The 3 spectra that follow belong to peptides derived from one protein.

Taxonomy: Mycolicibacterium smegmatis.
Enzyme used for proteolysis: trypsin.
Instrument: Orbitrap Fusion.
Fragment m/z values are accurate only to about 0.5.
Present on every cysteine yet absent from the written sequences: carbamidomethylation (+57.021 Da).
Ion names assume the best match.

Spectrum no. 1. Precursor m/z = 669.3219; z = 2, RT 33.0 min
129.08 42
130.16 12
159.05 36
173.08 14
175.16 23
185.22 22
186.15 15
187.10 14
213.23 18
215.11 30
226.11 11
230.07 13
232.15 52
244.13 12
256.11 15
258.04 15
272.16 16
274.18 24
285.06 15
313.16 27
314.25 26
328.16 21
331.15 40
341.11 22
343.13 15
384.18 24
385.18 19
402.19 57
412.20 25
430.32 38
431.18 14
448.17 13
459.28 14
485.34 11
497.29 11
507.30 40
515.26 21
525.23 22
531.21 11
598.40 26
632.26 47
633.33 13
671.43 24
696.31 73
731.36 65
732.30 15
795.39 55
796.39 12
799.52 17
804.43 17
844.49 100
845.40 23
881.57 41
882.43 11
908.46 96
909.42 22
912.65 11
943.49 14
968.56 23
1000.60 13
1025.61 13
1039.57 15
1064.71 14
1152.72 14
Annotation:
| m/z | ion |
|---|---|
| 175.16 | y1 |
| 232.15 | y2 |
| 448.17 | y4 |
| 696.31 | y6 |
| 795.39 | y7 |
| 908.46 | y8 |
| 1064.71 | y10 |
| 159.05 | b2 |
| 274.18 | b3 |
| 331.15 | b4 |
| 430.32 | b5 |
| 215.11 | y2-NH3 |
| 256.11 | b3-H2O |
| 313.16 | b4-H2O |
| 412.20 | b5-H2O |
| 525.23 | b6-H2O |
| 402.19 | a5 |
| 515.26 | a6 |
| 796.39 | y7 isotope |
| 909.42 | y8 isotope |
Putative peptide: TGDGVLVTM(ox)TDGR
Assignment confidence: almost certain
Alternatives: none

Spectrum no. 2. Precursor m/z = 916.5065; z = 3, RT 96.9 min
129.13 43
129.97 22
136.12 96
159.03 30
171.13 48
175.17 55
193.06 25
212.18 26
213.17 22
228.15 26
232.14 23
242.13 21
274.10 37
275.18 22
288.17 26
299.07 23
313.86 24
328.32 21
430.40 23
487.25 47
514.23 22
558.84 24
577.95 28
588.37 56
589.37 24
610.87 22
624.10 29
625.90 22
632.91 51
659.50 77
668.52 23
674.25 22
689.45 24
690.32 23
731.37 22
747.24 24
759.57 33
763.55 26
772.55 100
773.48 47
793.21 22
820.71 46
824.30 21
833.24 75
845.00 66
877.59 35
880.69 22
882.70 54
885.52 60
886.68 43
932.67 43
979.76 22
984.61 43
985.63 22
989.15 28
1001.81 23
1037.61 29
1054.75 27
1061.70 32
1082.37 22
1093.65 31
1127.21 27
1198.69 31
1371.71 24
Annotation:
| m/z | ion |
|---|---|
| 175.17 | y1 |
| 430.40 | y4 |
| 487.25 | y5 |
| 588.37 | y6 |
| 772.55 | y8 |
| 885.52 | y9 |
| 984.61 | y10 |
| 1198.69 | y12 |
| 242.13 | b2 |
| 171.13 | b3++ |
| 632.91 | b12++ |
| 689.45 | b13++ |
| 833.24 | b16++ |
| 882.70 | b17++ |
| 979.76 | b19-H2O++ |
| 659.50 | y7 or b19+++ |
| 589.37 | y6 isotope |
| 773.48 | y8 isotope |
| 886.68 | y9 isotope |
| 985.63 | y10 isotope |
Putative peptide: IKVTGHDGTVQQLTADVVLIATGASPR
Assignment confidence: almost certain
Alternatives: none

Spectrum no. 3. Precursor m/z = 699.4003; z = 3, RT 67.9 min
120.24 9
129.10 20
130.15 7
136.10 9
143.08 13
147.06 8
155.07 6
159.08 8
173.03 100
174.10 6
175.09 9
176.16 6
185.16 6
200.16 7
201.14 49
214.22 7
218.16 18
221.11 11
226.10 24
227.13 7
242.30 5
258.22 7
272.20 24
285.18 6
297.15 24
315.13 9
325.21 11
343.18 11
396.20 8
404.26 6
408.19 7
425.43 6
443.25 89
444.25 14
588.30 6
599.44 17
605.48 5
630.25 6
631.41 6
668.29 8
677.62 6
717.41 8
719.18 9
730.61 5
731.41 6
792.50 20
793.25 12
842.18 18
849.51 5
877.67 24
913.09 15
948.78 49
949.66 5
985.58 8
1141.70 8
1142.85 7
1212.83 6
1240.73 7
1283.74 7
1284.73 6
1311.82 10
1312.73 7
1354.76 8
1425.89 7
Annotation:
| m/z | ion |
|---|---|
| 147.06 | y1 |
| 218.16 | y2 |
| 443.25 | y4 |
| 599.44 | y6 |
| 668.29 | y13++ |
| 719.18 | y14++ |
| 792.50 | y15++ |
| 842.18 | y16++ |
| 877.67 | y17++ |
| 913.09 | y18++ |
| 948.78 | y19++ |
| 201.14 | b2 |
| 272.20 | b3 |
| 343.18 | b4 |
| 129.10 | y1-H2O |
| 200.16 | y2-H2O |
| 325.21 | b4-H2O |
| 396.20 | b5-H2O |
| 173.03 | a2 |
| 315.13 | a4 |
| 120.24 | immonium F |
| 444.25 | y4 isotope |
Putative peptide: TVAAAVFTRPEIAAVGVPQAK
Assignment confidence: almost certain
Alternatives: none

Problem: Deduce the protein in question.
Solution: NAD(P)H dehydrogenase (quinone) (MSMEG_1735, A0QT69).

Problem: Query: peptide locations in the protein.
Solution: IKVTGHDGTVQQLTADVVLIATGASPR (131-157), TGDGVLVTMTDGR (252-264), TVAAAVFTRPEIAAVGVPQAK (351-371).

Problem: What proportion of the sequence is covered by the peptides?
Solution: Sequence coverage: 61/471 residues, 13%.